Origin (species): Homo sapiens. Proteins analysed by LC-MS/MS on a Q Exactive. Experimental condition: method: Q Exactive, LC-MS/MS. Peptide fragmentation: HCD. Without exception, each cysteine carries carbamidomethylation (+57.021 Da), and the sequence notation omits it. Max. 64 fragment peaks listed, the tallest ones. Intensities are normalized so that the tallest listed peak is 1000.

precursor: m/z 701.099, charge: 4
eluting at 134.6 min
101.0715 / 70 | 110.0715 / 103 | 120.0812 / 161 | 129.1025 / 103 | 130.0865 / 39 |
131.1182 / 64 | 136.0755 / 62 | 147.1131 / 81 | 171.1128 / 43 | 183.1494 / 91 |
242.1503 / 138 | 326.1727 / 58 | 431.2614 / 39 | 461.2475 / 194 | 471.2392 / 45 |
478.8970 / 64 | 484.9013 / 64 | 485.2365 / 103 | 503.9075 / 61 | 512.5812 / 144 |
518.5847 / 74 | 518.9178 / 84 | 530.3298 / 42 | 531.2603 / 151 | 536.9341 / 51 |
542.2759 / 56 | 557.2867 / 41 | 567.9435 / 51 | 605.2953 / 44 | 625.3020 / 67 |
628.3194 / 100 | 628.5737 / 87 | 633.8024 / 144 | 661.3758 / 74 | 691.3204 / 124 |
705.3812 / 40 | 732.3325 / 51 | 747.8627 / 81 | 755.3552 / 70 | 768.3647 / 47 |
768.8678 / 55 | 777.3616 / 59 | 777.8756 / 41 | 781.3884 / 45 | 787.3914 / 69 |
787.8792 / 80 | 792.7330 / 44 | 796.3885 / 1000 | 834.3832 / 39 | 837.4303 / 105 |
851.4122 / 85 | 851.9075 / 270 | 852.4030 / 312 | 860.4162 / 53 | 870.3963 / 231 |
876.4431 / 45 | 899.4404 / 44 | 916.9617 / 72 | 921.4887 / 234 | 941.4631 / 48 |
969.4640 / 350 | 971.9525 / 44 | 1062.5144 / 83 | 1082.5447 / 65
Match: LTHGESSTGVLQPLDGFGELCHRYK, probability 99%
Matched intensity: 62% | Bond coverage: 11 of 24 | Protein match: Alanine--glyoxylate aminotransferase (AGXT, P21549) | Protein positions: 153-177 | Precursor neutral mass: 2800.367 Da
Fragment ions:
101.0715 / 70 imm Q | 110.0715 / 103 imm H | 120.0812 / 161 imm F | 129.1025 / 103 y1-H2O | 130.0865 / 39 y1-NH3 |
131.1182 / 64 unassigned | 136.0755 / 62 imm Y | 147.1131 / 81 y1 | 171.1128 / 43 unassigned | 183.1494 / 91 unassigned |
242.1503 / 138 internal-LQ | 326.1727 / 58 internal-PLD | 431.2614 / 39 unassigned | 461.2475 / 194 unassigned | 471.2392 / 45 unassigned |
478.8970 / 64 unassigned | 484.9013 / 64 unassigned | 485.2365 / 103 b10²⁺ | 503.9075 / 61 unassigned | 512.5812 / 144 unassigned |
518.5847 / 74 unassigned | 518.9178 / 84 unassigned | 530.3298 / 42 unassigned | 531.2603 / 151 y13³⁺ | 536.9341 / 51 unassigned |
542.2759 / 56 unassigned | 557.2867 / 41 unassigned | 567.9435 / 51 unassigned | 605.2953 / 44 y9²⁺ | 625.3020 / 67 unassigned |
628.3194 / 100 unassigned | 628.5737 / 87 unassigned | 633.8024 / 144 y10²⁺ | 661.3758 / 74 unassigned | 691.3204 / 124 y11²⁺ |
705.3812 / 40 unassigned | 732.3325 / 51 unassigned | 747.8627 / 81 y12²⁺ | 755.3552 / 70 unassigned | 768.3647 / 47 unassigned |
768.8678 / 55 unassigned | 777.3616 / 59 unassigned | 777.8756 / 41 unassigned | 781.3884 / 45 unassigned | 787.3914 / 69 y13-H2O²⁺ |
787.8792 / 80 unassigned | 792.7330 / 44 unassigned | 796.3885 / 1000 y13²⁺ | 834.3832 / 39 unassigned | 837.4303 / 105 unassigned |
851.4122 / 85 y14-H2O²⁺ | 851.9075 / 270 y14-NH3²⁺ | 852.4030 / 312 y14-NH3²⁺ 13C | 860.4162 / 53 y14²⁺ | 870.3963 / 231 b9 |
876.4431 / 45 y6 | 899.4404 / 44 unassigned | 916.9617 / 72 y15²⁺ | 921.4887 / 234 unassigned | 941.4631 / 48 a10 |
969.4640 / 350 b10 | 971.9525 / 44 unassigned | 1062.5144 / 83 y8 | 1082.5447 / 65 b11